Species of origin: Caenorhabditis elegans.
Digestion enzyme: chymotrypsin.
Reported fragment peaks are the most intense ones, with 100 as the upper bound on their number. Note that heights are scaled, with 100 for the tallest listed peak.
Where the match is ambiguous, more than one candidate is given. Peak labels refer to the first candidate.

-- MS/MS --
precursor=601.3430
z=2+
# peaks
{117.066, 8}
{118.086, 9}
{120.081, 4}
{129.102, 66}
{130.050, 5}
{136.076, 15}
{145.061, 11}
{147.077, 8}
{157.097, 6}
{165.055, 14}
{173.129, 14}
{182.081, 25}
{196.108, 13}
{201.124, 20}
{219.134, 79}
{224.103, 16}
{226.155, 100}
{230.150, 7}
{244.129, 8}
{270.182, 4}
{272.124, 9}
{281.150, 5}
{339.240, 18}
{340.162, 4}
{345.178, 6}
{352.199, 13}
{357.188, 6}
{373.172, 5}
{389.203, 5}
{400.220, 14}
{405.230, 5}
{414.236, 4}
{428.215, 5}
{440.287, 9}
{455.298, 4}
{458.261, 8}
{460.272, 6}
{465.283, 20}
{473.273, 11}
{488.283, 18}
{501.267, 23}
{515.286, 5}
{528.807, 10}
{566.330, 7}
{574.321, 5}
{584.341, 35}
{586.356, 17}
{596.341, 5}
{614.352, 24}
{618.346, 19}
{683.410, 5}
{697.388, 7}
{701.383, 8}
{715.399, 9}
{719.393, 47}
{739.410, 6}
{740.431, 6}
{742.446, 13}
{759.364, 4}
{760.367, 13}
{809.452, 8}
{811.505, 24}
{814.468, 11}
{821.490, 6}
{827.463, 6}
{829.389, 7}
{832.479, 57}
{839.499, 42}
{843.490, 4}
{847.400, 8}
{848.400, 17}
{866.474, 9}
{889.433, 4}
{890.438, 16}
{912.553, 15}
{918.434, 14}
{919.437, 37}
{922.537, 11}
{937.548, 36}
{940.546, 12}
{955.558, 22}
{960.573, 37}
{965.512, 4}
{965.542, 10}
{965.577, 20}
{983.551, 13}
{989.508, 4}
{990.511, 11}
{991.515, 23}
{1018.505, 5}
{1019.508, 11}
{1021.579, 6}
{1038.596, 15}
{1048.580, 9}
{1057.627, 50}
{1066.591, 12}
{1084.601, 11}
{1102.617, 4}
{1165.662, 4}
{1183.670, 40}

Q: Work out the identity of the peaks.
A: 118.086 y_1 +V, 219.134 y_2 +T, 618.346 y_6, 719.393 y_7 +T, 832.479 y_8 +I, 960.573 y_9 +K, 1057.627 y_10 +P, 145.061 b_2 +GS, 584.341 b_6, 827.463 b_8 +KD, 414.236 b_8^2+, 983.551 b_10 +GV, 1084.601 b_11 +T, 201.124 y_2-H2O, 701.383 y_7-H2O, 814.468 y_8-H2O, 224.103 b_3-H2O, 352.199 b_4-H2O, 465.283 b_5-H2O, 566.330 b_6-H2O, 809.452 b_8-H2O, 405.230 b_8-H2O^2+, 866.474 b_9-H2O, 965.542 b_10-H2O, 1066.591 b_11-H2O, 117.066 a_2, 955.558 a_10, 272.124 int. DGV, 339.240 int. PKI, 345.178 int. TKD, 373.172 int. DGVT, 400.220 int. KDGV, 440.287 int. PKIT, 458.261 int. ITKD, 683.410 int. PKITKD

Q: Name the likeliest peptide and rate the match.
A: GSPKITKDGVTV
P(correct): 99%

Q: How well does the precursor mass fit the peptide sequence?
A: Referenced to the computed m/z of 601.3430, the error is 0.0 ppm.

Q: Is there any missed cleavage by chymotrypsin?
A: None present.